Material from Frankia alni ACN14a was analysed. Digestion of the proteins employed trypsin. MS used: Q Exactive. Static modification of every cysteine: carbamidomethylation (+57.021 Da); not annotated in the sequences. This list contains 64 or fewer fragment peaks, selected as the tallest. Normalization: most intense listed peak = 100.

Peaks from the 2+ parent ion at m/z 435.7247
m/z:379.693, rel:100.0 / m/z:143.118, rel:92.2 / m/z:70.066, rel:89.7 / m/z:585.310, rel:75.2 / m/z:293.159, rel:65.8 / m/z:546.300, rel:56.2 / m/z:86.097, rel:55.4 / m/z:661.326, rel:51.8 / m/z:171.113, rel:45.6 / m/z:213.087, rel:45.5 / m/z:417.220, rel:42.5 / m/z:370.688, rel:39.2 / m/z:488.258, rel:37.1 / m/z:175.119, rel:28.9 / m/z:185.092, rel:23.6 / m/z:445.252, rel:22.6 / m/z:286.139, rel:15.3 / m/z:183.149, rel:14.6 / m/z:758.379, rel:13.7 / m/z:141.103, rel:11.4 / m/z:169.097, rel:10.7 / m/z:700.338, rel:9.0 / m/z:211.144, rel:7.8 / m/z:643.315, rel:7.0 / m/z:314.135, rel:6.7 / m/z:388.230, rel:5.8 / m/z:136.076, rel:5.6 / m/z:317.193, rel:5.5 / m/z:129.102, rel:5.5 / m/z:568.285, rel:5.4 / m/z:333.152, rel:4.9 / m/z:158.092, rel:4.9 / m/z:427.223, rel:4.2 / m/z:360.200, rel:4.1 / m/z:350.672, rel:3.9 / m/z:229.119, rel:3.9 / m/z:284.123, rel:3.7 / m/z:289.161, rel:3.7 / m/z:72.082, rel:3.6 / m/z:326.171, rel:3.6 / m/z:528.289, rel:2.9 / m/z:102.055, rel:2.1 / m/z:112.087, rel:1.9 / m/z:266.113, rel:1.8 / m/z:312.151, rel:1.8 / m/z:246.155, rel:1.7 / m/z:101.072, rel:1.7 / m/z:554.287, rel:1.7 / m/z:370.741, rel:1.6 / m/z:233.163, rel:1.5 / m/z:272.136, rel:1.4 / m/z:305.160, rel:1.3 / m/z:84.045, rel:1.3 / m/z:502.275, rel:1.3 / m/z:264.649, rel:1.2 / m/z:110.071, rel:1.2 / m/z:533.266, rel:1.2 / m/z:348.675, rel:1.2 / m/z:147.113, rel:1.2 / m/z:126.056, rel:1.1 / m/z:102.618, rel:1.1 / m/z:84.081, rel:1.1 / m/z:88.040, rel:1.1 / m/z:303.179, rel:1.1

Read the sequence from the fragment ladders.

Precursor at m/z 435.7247 and 2+, hence neutral mass 869.435 Da.

y series | from C-terminus | start H2O + H+ (19.018):
y1 175.119: +156.101 = R
y2 289.161: +114.042 = N
y3 360.200: +71.039 = A
y4 417.220: +57.020 = G
y5 488.258: +71.038 = A
y6 585.310: +97.052 = P
y7 700.338: +115.028 = D
Step from the last y ion to MH+: 170.10 = tentatively A + V, or G + L/I, order unknown

b ions read from the N-terminal end; the starting point is a proton (1.007):
b2 171.113: +170.106 = tentatively A + V, or G + L/I, order unknown
b3 286.139: +115.026 = D

Partial sequence: <gap 170.106>DPAGANR.

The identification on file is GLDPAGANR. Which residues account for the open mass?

GL weighs 170.106, for the gap of 170.106.
The peptide's calculated mass is 869.436 Da.

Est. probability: 99%
Ion assignments: 70.066 is imm P | 86.097 is imm L/I | 88.040 is imm D | 112.087 is imm R-NH3 | 141.103 is internal PA-CO | 143.118 is a2 | 158.092 is y1-NH3 | 169.097 is internal PA | 171.113 is b2 | 175.119 is y1 | 185.092 is internal DP-CO | 213.087 is internal DP | 229.119 is internal LD | 272.136 is y2-NH3 | 284.123 is internal DPA | 286.139 is b3 | 289.161 is y2 | 293.159 is y6++ | 326.171 is internal LDP | 350.672 is y7++ | 360.200 is y3 | 417.220 is y4 | 488.258 is y5 | 568.285 is y6-NH3 | 585.310 is y6 | 700.338 is y7